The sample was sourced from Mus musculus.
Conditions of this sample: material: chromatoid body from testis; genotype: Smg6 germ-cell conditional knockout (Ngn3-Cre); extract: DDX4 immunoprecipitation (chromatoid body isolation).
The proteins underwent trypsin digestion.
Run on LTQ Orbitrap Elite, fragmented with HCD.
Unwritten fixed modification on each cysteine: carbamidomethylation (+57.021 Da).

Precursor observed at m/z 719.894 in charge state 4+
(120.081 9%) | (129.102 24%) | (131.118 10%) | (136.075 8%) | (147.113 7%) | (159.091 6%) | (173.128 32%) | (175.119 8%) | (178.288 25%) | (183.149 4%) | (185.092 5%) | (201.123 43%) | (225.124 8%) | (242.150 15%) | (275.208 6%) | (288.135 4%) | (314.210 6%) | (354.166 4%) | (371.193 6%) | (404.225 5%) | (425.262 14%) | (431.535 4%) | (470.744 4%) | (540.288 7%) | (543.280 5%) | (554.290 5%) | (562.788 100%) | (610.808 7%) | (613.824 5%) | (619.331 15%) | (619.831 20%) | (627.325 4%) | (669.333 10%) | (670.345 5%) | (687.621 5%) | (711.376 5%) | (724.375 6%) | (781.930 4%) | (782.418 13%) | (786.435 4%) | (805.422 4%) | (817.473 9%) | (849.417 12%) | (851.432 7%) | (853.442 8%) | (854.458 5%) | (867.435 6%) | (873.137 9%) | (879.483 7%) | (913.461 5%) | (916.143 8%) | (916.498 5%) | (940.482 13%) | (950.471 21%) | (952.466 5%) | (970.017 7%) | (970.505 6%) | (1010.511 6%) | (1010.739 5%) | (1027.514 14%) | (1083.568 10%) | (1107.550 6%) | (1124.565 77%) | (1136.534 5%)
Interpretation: LQQELVQVTHEREEQLVSVDQLKK, probability 0.90
Modifications: none
Formula: C124H210N36O42
Monoisotopic mass: 2875.5403 Da
Share of listed intensity explained: 13%
Cleavages seen: 7 of 23
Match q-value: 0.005
From protein: Coiled-coil domain-containing protein 40 (Ccdc40, Q8BI79)
Organism: Mus musculus
Stretches of unproven order: L1-Q2, Q3-V6, Q7-V8, T9-E11, R12-V17, S18-L22
Ion assignments:
y1-H2O: 129.102
y1: 147.113
b2-NH3: 225.124
b2: 242.150
y2: 275.208
y13++: 786.435
y7: 817.473
b14-H2O++: 851.432
y16++: 970.017
y18++: 1083.568
Likely co-fragmented peptide: SLLPSSALEDHLR/2 at m/z 719.39, with y1 175.119, b2 201.123, y3 425.262, y4 540.288, y5 669.333, y6 782.418, y8 940.482, y9 1027.514, y10 1124.565